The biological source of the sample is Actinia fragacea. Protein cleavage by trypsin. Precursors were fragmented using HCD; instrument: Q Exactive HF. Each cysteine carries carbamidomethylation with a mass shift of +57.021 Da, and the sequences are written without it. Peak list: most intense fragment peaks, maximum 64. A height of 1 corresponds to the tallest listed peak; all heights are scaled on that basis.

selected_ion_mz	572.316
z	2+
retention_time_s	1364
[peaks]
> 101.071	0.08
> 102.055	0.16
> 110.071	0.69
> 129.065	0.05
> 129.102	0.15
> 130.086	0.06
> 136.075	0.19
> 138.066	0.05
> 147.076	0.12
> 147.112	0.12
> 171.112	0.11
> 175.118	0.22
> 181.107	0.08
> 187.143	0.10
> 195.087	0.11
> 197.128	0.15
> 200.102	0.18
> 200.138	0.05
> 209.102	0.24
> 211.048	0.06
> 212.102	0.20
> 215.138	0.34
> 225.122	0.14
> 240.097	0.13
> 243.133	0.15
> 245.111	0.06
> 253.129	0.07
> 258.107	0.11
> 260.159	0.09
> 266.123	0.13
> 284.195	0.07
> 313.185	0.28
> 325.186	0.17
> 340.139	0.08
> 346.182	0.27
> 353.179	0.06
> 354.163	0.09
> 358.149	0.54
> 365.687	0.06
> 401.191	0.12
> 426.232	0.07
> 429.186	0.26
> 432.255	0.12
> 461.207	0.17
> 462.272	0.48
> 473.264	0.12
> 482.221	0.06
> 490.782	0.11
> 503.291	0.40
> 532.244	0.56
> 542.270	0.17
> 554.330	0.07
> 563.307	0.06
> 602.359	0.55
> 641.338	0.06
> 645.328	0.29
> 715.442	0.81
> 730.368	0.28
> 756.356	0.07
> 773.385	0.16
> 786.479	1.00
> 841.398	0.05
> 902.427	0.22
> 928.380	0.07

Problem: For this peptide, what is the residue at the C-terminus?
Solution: It is arginine (R).

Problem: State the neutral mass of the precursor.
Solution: 1142.617 Da, the result of (m/z minus 1.00728) times 2.

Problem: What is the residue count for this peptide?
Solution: Number of residues: 11.

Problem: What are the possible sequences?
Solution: YGHALVAGISR
Certainty: near certain

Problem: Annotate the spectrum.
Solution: y8 (786.479), y7 (715.442), immonium H (110.071), y6 (602.359), b3 (358.149), y9(2+) (462.272), y5 (503.291), b4 (429.186), HA internal (209.102), y1 (175.118), immonium Y (136.075), b5 (542.270), GHA internal (266.123), a4 (401.191), y4 (432.255), y10(2+) (490.782), GH internal (195.087), VA internal (171.112), b3-18 (340.139), HA-28 internal (181.107), AG-28 internal (101.071), ALV internal (284.195), parent-18(2+) (563.307), b6 (641.338), AG internal (129.065)